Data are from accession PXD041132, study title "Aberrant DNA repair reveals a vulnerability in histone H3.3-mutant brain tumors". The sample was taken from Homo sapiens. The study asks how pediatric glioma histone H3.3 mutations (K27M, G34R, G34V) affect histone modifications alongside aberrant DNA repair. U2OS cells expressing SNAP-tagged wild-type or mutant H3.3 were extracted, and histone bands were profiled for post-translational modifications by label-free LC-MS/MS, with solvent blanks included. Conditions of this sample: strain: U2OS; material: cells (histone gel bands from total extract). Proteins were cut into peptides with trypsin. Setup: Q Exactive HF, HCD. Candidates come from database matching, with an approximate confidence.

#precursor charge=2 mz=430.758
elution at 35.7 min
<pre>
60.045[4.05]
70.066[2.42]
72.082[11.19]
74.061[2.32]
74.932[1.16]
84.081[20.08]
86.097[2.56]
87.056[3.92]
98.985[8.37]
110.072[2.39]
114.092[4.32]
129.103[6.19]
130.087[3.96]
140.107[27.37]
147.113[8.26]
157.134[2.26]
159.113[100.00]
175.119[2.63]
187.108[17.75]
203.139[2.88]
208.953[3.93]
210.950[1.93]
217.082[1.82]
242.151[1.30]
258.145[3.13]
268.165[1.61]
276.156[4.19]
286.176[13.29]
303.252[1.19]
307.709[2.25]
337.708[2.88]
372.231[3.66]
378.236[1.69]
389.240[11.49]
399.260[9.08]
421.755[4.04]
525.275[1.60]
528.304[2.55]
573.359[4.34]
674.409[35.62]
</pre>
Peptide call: SVTK(+56.03)LEK
Confidence in the match: fairly confident, 90%
Close rivals: none in contention
Modifications: propionylation on K4
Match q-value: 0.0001
Protein: Tropomyosin alpha-1 chain (TPM1, P09493)
Neutral mass: 859.501 Da
Residues the ladder does not order: S1-V2
Fragment annotation:
60.045  a1
72.082  imm. V
74.061  imm. T
84.081  imm. K-NH3
86.097  imm. L/I
129.103  y1-H2O
130.087  y1-NH3
147.113  y1
159.113  a2
187.108  b2
258.145  y2-H2O
268.165  internal TK(+56.03)-H2O
276.156  y2
286.176  internal TK(+56.03)
337.708  y5++
378.236  y6-H2O++
389.240  y3
399.260  internal TK(+56.03)L
421.755  precursor-H2O++
528.304  internal TK(+56.03)LE
573.359  y4
674.409  y5